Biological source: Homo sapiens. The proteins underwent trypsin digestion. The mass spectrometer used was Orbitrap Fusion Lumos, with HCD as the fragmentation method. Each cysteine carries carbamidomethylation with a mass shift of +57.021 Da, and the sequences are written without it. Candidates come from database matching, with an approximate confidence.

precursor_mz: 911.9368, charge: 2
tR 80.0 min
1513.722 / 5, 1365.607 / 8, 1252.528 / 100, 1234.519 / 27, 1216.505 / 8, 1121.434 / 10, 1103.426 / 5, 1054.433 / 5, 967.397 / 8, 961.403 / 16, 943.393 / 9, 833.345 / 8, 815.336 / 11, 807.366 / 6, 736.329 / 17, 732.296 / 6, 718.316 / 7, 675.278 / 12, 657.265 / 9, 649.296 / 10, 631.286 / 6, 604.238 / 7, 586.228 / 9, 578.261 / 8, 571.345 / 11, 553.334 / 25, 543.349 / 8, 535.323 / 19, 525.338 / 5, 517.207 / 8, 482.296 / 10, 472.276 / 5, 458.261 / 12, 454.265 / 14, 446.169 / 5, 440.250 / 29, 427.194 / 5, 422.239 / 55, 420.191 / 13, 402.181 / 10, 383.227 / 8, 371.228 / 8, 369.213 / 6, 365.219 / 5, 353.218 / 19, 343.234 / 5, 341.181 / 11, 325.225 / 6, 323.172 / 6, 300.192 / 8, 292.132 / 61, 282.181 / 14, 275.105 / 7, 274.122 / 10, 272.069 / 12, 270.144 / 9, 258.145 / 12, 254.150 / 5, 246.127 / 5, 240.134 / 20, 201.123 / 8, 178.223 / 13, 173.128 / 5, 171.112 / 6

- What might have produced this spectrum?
  #1 VASISLPTSCASAGTQCL, high

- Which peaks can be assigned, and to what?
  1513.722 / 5 b16-H2O, 1365.607 / 8 y13, 1252.528 / 100 y12, 1234.519 / 27 y12-H2O, 1216.505 / 8 ?, 1121.434 / 10 ?, 1103.426 / 5 ?, 1054.433 / 5 y10, 967.397 / 8 y9, 961.403 / 16 ?, 943.393 / 9 ?, 833.345 / 8 ?, 815.336 / 11 ?, 807.366 / 6 y8, 736.329 / 17 y7, 732.296 / 6 ?, 718.316 / 7 y7-H2O, 675.278 / 12 ?, 657.265 / 9 ?, 649.296 / 10 y6, 631.286 / 6 y6-H2O, 604.238 / 7 int. PTSCAS, 586.228 / 9 ?, 578.261 / 8 y5, 571.345 / 11 b6, 553.334 / 25 b6-H2O, 543.349 / 8 a6, 535.323 / 19 ?, 525.338 / 5 ?, 517.207 / 8 int. PTSCA, 482.296 / 10 ?, 472.276 / 5 ?, 458.261 / 12 b5, 454.265 / 14 ?, 446.169 / 5 int. PTSC, 440.250 / 29 b5-H2O, 427.194 / 5 ?, 422.239 / 55 ?, 420.191 / 13 y3, 402.181 / 10 y3-H2O, 383.227 / 8 ?, 371.228 / 8 b4, 369.213 / 6 ?, 365.219 / 5 ?, 353.218 / 19 b4-H2O, 343.234 / 5 a4, 341.181 / 11 ?, 325.225 / 6 ?, 323.172 / 6 ?, 300.192 / 8 ?, 292.132 / 61 y2, 282.181 / 14 ?, 275.105 / 7 ?, 274.122 / 10 y2-H2O, 272.069 / 12 ?, 270.144 / 9 ?, 258.145 / 12 b3, 254.150 / 5 ?, 246.127 / 5 ?, 240.134 / 20 b3-H2O, 201.123 / 8 int. SI, 178.223 / 13 ?, 173.128 / 5 int. SI-CO, 171.112 / 6 b2

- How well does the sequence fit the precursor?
  theoretical_mz=911.9373; error=-0.6 ppm.

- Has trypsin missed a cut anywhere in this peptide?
  No missed cleavages.

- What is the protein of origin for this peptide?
  Serine protease 1 (PRSS1, P00760, Bos taurus), residues 123 to 140.